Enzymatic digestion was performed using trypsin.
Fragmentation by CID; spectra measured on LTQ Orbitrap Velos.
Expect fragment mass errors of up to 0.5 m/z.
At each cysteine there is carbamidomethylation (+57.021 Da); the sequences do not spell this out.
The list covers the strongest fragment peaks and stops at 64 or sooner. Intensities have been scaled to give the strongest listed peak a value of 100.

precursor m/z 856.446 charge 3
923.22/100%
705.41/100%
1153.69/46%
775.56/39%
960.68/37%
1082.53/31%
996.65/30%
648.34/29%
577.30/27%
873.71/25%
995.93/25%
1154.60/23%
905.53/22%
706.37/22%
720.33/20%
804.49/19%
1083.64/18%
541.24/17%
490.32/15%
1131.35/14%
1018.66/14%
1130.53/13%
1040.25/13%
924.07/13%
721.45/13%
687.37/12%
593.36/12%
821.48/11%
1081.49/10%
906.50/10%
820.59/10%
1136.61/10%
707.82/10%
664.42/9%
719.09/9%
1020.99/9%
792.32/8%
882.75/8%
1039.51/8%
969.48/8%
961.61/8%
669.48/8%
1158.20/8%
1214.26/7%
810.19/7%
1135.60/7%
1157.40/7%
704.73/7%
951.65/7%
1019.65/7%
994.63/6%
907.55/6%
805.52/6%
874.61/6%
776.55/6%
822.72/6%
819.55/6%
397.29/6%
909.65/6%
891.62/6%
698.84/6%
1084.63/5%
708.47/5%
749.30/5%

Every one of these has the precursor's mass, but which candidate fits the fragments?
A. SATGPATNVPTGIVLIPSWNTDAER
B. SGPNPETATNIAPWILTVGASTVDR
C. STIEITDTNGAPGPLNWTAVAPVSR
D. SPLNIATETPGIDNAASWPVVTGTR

Answer B: SGPNPETATNIAPWILTVGASTVDR. Matched b and y ions: 4 for A, 13 for B, 1 for C and 4 for D.

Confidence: near certain
Peak labels: {"y4": 490.32, "y5": 577.30, "y6": 648.34, "y7-H2O": 687.37, "y7": 705.41, "y7 M+1": 706.37, "y13++": 707.82, "b14++": 719.09, "b15++": 775.56, "y8": 804.49, "y8 M+1": 805.52, "b17-H2O++": 873.71, "b17++": 882.75, "y9": 905.53, "y9 M+1": 906.50, "b18-H2O++": 923.22, "b19++": 960.68, "b10": 969.48, "b20++": 995.93, "y10": 1018.66, "y10 M+1": 1019.65, "b21++": 1039.51, "b11": 1082.53, "b11 M+1": 1083.64, "b12-H2O": 1135.60, "b12-NH3": 1136.61, "b12": 1153.69, "b12 M+1": 1154.60}